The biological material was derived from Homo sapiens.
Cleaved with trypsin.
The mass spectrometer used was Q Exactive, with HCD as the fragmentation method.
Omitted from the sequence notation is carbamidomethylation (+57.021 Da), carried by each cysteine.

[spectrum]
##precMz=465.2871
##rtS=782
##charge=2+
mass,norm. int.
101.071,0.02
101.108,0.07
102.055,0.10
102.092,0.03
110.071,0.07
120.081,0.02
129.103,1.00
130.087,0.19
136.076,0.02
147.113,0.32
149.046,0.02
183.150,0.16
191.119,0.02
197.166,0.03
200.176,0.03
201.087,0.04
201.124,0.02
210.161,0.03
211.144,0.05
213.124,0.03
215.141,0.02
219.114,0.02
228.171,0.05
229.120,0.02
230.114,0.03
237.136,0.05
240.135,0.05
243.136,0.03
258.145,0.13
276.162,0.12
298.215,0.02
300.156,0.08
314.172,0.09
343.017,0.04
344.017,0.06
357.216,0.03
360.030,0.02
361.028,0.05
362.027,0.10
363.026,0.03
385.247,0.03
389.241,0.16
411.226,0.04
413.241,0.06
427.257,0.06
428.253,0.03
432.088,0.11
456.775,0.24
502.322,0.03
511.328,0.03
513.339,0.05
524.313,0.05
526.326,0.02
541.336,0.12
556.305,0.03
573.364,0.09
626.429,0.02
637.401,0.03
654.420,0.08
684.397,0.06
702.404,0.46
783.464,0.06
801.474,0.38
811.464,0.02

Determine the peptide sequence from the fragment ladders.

Precursor: m/z 465.2871; charge: 2+; neutral mass: 928.560 Da.

In the y series, reading runs from the C-terminus and begins at water plus a proton (19.018):
y1 147.113: +128.095 = K
y3 389.241: +242.128 = a gap that fits E + L/I, or K + N (order open)
y4 502.322: +113.081 = L/I
y5 573.364: +71.042 = A
y6 702.404: +129.040 = E
y7 801.474: +99.070 = V
Between the last y ion and the whole peptide (MH+): 128.09 = K

Beginning at a proton (1.007), read the b ions from the N-terminus:
b2 228.171: +227.164 = a gap that fits K + V (order open)
b3 357.216: +129.045 = E
b4 428.253: +71.037 = A
b5 541.336: +113.083 = L/I
b6 654.420: +113.084 = L/I
b7 783.464: +129.044 = E
Going from the last b ion to the whole peptide (MH+ minus water): 128.09 = K

Match = KVEAILEK, mass (calc.) = 928.559 Da. The steps do not tell L from I, so the letters chosen there are not shown by the ladders.

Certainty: 99%
Fragment annotation: a(1) (101.108), imm. E (102.055), y(1)-H2O (129.103), y(1)-NH3 (130.087), y(1) (147.113), a(2) (200.176), int. EA (201.087), int. VE-CO (201.124), b(2)-H2O (210.161), b(2)-NH3 (211.144), int. LE-CO (215.141), b(2) (228.171), int. VE (229.120), int. LE (243.136), y(2)-H2O (258.145), int. AIL (298.215), int. VEA (300.156), int. EAI (314.172), b(3) (357.216), y(3) (389.241), b(4)-NH3 (411.226), int. VEAI (413.241), int. EAIL (427.257), b(4) (428.253), prec-NH3++ (456.775), y(4) (502.322), a(5) (513.339), b(5)-NH3 (524.313), b(5) (541.336), y(5) (573.364), a(6) (626.429), b(6) (654.420), y(6)-H2O (684.397), y(6) (702.404), b(7) (783.464), y(7) (801.474)